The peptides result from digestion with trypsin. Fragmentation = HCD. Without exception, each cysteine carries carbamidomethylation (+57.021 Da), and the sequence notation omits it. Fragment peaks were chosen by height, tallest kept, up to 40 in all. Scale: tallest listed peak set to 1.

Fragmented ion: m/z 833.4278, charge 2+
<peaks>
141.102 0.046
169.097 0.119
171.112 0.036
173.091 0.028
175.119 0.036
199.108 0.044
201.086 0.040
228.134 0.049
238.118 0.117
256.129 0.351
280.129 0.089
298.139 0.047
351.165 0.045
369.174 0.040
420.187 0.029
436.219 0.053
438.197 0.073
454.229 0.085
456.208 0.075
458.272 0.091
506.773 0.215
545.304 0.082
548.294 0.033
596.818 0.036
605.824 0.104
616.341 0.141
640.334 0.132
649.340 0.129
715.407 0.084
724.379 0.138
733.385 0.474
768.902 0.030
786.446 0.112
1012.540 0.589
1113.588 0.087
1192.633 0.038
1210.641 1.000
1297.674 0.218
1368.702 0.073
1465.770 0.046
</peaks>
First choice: EAPASPTPEAVASPVSR
Posterior probability: 99%
Calculated monoisotopic mass: 1664.8370 Da | Precursor error: +2.4 ppm | Matched intensity: 98% | Bonds covered: 13 of 16 | Precursor neutral mass: 1664.841 Da | Specificity: one end was not made by the enzyme | Stretches of unproven order: P8-E9, P14-S16
Peak identities:
<peaks>
141.102 0.046 = internal AP-CO
169.097 0.119 = internal AP
171.112 0.036 = internal AV
173.091 0.028 = a2
175.119 0.036 = y1
199.108 0.044 = internal PT
201.086 0.040 = b2
228.134 0.049 = ?
238.118 0.117 = internal PAS-H2O
256.129 0.351 = internal PAS
280.129 0.089 = b3-H2O
298.139 0.047 = b3
351.165 0.045 = b4-H2O
369.174 0.040 = b4
420.187 0.029 = ?
436.219 0.053 = ?
438.197 0.073 = b5-H2O
454.229 0.085 = internal PASPT
456.208 0.075 = b5
458.272 0.091 = y4
506.773 0.215 = y10++
545.304 0.082 = y5
548.294 0.033 = y11-H2O++
596.818 0.036 = y12-H2O++
605.824 0.104 = y12++
616.341 0.141 = y6
640.334 0.132 = y13-H2O++
649.340 0.129 = y13++
715.407 0.084 = y7
724.379 0.138 = y15-H2O++
733.385 0.474 = y15++
768.902 0.030 = y16++
786.446 0.112 = y8
1012.540 0.589 = y10
1113.588 0.087 = y11
1192.633 0.038 = y12-H2O
1210.641 1.000 = y12
1297.674 0.218 = y13
1368.702 0.073 = y14
1465.770 0.046 = y15
</peaks>